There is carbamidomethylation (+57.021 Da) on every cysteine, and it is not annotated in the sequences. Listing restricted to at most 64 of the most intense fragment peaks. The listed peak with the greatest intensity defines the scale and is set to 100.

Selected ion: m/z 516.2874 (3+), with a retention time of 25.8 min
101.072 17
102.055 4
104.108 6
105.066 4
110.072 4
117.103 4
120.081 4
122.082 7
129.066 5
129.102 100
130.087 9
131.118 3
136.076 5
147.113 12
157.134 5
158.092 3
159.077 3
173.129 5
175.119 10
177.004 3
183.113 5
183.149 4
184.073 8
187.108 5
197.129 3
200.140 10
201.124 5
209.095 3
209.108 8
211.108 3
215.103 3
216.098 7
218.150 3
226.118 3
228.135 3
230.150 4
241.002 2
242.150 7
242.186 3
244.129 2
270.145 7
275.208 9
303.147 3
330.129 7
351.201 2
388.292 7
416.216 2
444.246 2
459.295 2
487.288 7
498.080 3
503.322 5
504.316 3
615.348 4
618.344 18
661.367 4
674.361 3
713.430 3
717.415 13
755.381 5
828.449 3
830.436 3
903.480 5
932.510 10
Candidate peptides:
* AKSSLQSQVDDLKK (99%)
Elemental formula: C65H115N19O24 | Explained intensity: 58% | Measured neutral mass: 1545.840 Da | Order taken from the database: A1-K2, S3-L5, S7-Q8
Assignments:
101.072	immonium Q
129.102	y1-18
130.087	y1-17
147.113	y1
183.113	b2-17
200.140	b2
270.145	b3-17
275.208	y2
330.129	int(VDD)
388.292	y3
416.216	int(SSLQ)
459.295	a5
487.288	b5
503.322	y4
615.348	b6
618.344	y5
674.361	y12^2
717.415	y6
828.449	y7-17
830.436	b8
932.510	y8

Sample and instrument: The sample originates from Macrostomum lignano. Recorded for this sample: strain: DV1. Digest: trypsin. The instrument was Q Exactive, and the fragmentation method was HCD.